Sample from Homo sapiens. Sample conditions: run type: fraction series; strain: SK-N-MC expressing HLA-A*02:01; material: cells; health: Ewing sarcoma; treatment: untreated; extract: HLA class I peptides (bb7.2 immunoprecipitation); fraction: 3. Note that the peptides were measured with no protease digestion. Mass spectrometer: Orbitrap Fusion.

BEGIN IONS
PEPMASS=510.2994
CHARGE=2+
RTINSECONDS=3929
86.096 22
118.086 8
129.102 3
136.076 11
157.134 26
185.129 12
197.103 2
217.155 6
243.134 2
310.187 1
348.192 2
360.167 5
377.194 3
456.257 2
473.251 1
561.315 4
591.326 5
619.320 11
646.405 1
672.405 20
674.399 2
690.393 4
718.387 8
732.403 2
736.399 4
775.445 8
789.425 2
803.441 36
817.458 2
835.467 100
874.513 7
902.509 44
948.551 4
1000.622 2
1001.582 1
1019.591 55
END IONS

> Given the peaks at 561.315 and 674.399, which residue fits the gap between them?
A gap of 113.084 fits leucine or isoleucine (L/I), residue mass 113.084.

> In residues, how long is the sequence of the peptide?
9 residues long.

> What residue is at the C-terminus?
The residue is valine (V).

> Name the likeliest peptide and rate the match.
* ALYGRLEVV (99%)

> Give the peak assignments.
86.096 (imm. L/I), 118.086 (y1), 136.076 (imm. Y), 157.134 (a2), 185.129 (b2), 217.155 (y2), 243.134 (int. LE), 348.192 (b3), 377.194 (int. YGR), 456.257 (int. GRLE), 561.315 (b5), 646.405 (a6), 672.405 (y6), 674.399 (b6), 775.445 (a7), 803.441 (b7), 817.458 (y7-18), 835.467 (y7), 874.513 (a8), 902.509 (b8), 948.551 (y8), 1019.591 (precursor)